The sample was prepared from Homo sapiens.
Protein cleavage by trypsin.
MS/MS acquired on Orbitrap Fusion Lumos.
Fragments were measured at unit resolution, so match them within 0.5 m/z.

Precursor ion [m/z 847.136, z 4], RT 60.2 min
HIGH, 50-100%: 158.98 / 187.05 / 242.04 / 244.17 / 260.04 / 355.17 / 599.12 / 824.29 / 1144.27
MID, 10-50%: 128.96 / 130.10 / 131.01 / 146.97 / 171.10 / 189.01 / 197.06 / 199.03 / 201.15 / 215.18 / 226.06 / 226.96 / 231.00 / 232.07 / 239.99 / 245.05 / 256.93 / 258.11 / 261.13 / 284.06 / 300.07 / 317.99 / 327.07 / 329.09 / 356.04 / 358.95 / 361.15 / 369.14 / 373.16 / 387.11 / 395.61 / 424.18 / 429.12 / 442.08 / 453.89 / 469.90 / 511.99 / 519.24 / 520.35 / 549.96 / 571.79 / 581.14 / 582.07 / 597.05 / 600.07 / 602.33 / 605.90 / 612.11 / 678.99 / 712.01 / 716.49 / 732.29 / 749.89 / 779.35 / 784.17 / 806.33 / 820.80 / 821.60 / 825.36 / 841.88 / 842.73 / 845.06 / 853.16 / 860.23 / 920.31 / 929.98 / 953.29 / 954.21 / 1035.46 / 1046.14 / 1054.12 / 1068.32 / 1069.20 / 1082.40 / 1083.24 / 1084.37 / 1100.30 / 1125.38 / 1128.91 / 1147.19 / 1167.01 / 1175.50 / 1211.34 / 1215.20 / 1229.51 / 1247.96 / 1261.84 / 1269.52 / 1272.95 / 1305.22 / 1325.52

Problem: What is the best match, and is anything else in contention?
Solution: SATLSSTESTASEM[+15.9949]QEEM[+15.9949]KGSVEEPKPEEPK - very strong

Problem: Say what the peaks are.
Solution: {"y2": 244.17, "b3-18": 242.04, "y5": 599.12, "b3": 260.04, "y3^2+ or b4^2+": 187.05, "b2": 158.98, "y7": 824.29, "a2": 131.01, "y9": 1082.40, "y5 13C": 600.07, "y5^2+": 300.07, "y22^2+": 1261.84, "y12": 1325.52, "y20^2+": 1175.50, "y7 13C": 825.36, "y2-18": 226.06, "y3 or b4": 373.16, "y5-18": 581.14, "y1-18": 128.96, "y7-18": 806.33, "b5-18": 442.08, "y23^2+": 1305.22, "y16^2+": 929.98, "precursor-18^4+": 842.73, "y8": 953.29, "y1": 146.97}

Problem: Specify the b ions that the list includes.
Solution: b2 and b3.

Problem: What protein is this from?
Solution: A-kinase anchor protein 12 (AKAP12, Q02952), residues 640 to 670.